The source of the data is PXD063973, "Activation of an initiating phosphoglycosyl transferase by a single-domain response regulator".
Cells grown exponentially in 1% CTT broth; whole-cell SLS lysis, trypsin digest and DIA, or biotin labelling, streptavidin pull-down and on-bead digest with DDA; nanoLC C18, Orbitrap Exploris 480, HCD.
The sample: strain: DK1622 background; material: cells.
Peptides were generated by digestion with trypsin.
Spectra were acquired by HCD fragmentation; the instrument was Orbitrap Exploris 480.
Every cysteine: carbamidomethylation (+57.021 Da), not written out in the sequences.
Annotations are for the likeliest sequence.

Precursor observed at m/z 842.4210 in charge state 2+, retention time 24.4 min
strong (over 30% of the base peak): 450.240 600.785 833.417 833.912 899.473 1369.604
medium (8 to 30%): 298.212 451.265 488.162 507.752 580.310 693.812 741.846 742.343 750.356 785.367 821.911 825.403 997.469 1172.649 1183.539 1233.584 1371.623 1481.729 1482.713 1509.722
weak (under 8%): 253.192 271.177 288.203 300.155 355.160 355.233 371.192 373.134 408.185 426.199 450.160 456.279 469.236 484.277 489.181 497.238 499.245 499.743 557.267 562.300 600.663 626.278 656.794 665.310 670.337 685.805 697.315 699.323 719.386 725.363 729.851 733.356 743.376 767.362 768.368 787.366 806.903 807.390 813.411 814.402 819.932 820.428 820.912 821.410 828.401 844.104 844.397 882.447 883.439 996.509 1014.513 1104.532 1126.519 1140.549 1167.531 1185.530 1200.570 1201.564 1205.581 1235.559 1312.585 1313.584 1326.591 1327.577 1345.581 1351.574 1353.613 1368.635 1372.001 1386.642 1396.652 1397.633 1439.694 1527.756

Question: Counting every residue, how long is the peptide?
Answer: 14 residues.

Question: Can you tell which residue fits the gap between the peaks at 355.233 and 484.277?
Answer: They sit 129.044 apart, and that matches glutamate (E) (residue mass 129.043).

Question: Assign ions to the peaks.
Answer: 288.203 (y2), 451.265 (y3), 580.310 (y4), 899.473 (y6), 1014.513 (y7), 507.752 (y7^2+), 1200.570 (y9), 600.785 (y9^2+), 665.310 (y10^2+), 1386.642 (y11), 693.812 (y11^2+), 750.356 (y12^2+), 806.903 (y13^2+), 298.212 (b3), 355.233 (b4), 484.277 (b5), 670.337 (b7), 785.367 (b8), 1104.532 (b10), 1233.584 (b11), 1396.652 (b12), 1509.722 (b13), 271.177 (y2-NH3), 562.300 (y4-H2O), 719.386 (y5-NH3), 882.447 (y6-NH3), 997.469 (y7-NH3), 499.245 (y7-NH3^2+), 1126.519 (y8-NH3), 1183.539 (y9-NH3), 1312.585 (y10-NH3), 656.794 (y10-NH3^2+), 1368.635 (y11-H2O), 1369.604 (y11-NH3), 741.846 (y12-NH3^2+), 767.362 (b8-H2O), 456.279 (a5), 1205.581 (a11), 1481.729 (a13), 833.417 (precursor-H2O^2+), 833.912 (precursor-NH3^2+), 300.155 (int IGE), 373.134 (int GEGE), 499.743 (y7-NH3^2+ M+1), 742.343 (y12-NH3^2+ M+1), 1313.584 (y10-NH3 M+1)

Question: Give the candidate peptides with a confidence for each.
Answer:
1. ALIGEGEDYREYLR	confident, 99%

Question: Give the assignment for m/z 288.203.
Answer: The peak at m/z 288.203 comes from y2, that is, the last 2 residues (LR), charge 1+.

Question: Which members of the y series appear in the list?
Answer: y2, y3, y4, y6, y7, y9, y10, y11, y12 and y13.

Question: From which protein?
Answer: Small ribosomal subunit protein bS1 (rpsA, Q1D5U8), residues 537 to 550.

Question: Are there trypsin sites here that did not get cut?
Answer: 1: after R10.